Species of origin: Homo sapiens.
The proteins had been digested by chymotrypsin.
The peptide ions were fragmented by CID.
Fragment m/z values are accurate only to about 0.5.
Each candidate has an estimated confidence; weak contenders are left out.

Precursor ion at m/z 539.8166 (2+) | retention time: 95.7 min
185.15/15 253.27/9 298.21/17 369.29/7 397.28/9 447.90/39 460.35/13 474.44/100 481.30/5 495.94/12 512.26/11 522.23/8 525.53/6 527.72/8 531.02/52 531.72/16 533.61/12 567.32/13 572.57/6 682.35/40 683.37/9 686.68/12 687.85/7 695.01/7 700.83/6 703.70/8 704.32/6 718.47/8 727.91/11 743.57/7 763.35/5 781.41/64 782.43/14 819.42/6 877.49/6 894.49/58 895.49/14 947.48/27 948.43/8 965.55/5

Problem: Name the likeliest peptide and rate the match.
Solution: LAIVDGHLQL
Posterior probability: 99%

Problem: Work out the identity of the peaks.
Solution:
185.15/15[b2+] 253.27/9[n/a] 298.21/17[b3+] 369.29/7[a4+] 397.28/9[b4+] 447.90/39[y8++] 460.35/13[n/a] 474.44/100[b9++ or y9-H2O++] 481.30/5[n/a] 495.94/12[n/a] 512.26/11[b5+] 522.23/8[n/a] 525.53/6[n/a] 527.72/8[n/a] 531.02/52[prec-H2O++] 531.72/16[n/a] 533.61/12[n/a] 567.32/13[y5+] 572.57/6[n/a] 682.35/40[y6+] 683.37/9[y6+ 13C] 686.68/12[n/a] 687.85/7[n/a] 695.01/7[n/a] 700.83/6[n/a] 703.70/8[n/a] 704.32/6[n/a] 718.47/8[n/a] 727.91/11[n/a] 743.57/7[n/a] 763.35/5[y7-H2O+] 781.41/64[y7+] 782.43/14[y7+ 13C] 819.42/6[b8+] 877.49/6[y8-NH3+] 894.49/58[y8+] 895.49/14[y8+ 13C] 947.48/27[b9+] 948.43/8[b9+ 13C] 965.55/5[y9+]

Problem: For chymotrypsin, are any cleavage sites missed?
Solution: Yes, 2; the enzyme did not cut after L1 and L8.

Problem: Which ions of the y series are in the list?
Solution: y5, y6, y7, y8 and y9.

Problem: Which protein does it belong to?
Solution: Agrin (AGRN, O00468), residues 1944 to 1953.

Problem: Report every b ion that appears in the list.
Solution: b2, b3, b4, b5, b8 and b9.